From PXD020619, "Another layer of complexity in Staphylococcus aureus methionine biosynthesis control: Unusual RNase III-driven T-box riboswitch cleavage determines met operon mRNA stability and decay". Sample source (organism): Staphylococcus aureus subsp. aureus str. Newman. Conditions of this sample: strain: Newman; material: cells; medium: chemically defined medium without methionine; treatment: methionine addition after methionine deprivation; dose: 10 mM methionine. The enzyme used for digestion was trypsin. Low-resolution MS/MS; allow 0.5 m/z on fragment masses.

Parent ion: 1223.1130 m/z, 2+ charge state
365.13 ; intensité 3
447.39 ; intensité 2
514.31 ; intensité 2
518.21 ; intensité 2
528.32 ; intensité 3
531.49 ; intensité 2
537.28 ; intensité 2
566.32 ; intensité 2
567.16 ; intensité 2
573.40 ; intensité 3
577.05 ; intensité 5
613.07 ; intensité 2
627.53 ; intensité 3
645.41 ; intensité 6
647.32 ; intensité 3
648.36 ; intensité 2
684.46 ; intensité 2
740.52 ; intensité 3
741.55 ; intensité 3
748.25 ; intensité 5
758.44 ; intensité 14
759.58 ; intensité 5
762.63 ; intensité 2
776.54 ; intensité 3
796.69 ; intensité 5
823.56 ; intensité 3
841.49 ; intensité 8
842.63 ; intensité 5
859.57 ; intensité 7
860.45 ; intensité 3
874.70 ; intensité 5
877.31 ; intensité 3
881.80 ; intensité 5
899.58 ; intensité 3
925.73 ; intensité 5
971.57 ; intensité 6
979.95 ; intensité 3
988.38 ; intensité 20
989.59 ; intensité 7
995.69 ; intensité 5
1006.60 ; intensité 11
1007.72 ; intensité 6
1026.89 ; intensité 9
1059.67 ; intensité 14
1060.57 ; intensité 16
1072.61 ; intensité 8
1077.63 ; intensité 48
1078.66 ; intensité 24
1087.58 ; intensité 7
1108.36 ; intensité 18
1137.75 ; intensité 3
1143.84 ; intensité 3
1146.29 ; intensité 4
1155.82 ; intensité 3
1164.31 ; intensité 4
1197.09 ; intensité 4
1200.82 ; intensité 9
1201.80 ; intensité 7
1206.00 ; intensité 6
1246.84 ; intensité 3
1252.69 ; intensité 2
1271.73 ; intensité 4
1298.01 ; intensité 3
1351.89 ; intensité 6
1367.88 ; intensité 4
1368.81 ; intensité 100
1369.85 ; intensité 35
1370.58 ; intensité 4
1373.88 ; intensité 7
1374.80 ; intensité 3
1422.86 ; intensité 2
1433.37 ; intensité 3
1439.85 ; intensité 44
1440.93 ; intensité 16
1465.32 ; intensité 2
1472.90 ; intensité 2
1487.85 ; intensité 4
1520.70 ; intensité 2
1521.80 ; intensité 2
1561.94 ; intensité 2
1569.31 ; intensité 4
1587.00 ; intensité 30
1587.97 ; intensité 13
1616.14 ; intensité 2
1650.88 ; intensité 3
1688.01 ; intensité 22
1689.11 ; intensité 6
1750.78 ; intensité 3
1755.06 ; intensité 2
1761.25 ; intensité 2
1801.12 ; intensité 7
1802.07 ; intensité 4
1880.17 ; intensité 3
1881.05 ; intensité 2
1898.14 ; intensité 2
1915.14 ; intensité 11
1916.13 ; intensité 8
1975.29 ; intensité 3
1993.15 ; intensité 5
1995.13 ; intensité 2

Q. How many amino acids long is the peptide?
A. It has 21 residues.

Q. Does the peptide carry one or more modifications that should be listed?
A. Yes, modified as follows: a heavy SILAC label on K21.

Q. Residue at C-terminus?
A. Lysine, i.e. K.

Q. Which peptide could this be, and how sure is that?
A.
1. TEYHNLTFAPAQFETEIVQAK(+8.01) (99%)

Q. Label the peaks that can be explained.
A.
- y12, 1368.81
- b9, 1077.63
- y13, 1439.85
- y12 isotope, 1369.85
- y14, 1587.00
- b9 isotope, 1078.66
- y15, 1688.01
- y19^2, 1108.36
- y13 isotope, 1440.93
- b9-17, 1060.57
- b9-18, 1059.67
- b6, 758.44
- y14 isotope, 1587.97
- b8, 1006.60
- y17, 1915.14
- y18^2, 1026.89
- y10, 1200.82
- y9, 1072.61
- y17 isotope, 1916.13
- b7-18, 841.49
- b12, 1373.88
- y10 isotope, 1201.80
- b7, 859.57
- y16, 1801.12
- y12-17, 1351.89
- y15 isotope, 1689.11
- b8 isotope, 1007.72
- b5, 645.41
- b6 isotope, 759.58
- y8, 925.73
- y7, 796.69
- b17, 1993.15
- y16 isotope, 1802.07
- y11, 1271.73
- b6-18, 740.52
- b12 isotope, 1374.80
- b7 isotope, 860.45
- b13, 1520.70
- y13-17, 1422.86
- b4, 531.49
- y17-17, 1898.14
- b13 isotope, 1521.80

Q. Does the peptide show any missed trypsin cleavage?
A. None present.

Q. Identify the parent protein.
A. Glucokinase (glk, A0A0H3K8S3), residues 283 to 303.

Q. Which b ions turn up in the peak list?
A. b4, b5, b6, b7, b8, b9, b12, b13 and b17.

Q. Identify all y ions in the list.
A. y7, y8, y9, y10, y11, y12, y13, y14, y15, y16, y17, y18 and y19.